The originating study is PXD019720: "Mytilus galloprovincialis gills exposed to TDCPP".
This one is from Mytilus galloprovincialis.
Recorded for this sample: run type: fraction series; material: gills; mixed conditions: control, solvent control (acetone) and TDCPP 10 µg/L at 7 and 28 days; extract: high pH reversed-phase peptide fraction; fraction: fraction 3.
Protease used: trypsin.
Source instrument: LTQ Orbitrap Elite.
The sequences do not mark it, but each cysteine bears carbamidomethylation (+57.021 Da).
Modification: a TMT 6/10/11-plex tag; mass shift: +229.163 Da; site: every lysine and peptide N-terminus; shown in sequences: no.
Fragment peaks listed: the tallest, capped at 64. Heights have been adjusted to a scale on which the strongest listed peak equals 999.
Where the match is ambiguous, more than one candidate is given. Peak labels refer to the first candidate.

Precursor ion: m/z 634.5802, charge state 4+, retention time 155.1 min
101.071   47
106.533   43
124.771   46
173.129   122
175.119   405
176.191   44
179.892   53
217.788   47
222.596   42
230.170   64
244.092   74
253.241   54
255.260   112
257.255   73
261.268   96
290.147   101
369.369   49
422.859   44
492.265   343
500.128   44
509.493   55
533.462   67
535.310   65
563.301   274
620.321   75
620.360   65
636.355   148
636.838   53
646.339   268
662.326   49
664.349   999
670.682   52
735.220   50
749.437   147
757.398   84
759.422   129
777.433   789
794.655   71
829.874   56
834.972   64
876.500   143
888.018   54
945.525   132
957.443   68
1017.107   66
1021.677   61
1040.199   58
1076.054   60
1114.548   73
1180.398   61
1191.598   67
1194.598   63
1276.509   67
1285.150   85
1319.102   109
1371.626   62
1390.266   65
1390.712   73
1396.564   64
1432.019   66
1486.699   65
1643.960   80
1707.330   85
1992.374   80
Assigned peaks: y1 +R (175.119) | y2 +D (290.147) | b2 +FD (492.265) | b3 +A (563.301) | b4 +T (664.349) | b5 +L (777.433) | b6 +V (876.500) | y7-H2O (957.443) | b4-H2O (646.339) | b5-H2O (759.422) | b7-H2O (945.525) | a3 (535.310) | a4 (636.355) | a5 (749.437) | int(QD) (244.092) | imm Q (101.071) | whole tag (230.170)
Putative IDs:
  FDATLVSLQDQLEDERRDR (90%)
Modified residues: only the fixed ones
Monoisotopic mass: 2534.2928 Da
Mass error: -0.4 ppm
Share of listed intensity explained: 58%
Protein's organism: Mytilus galloprovincialis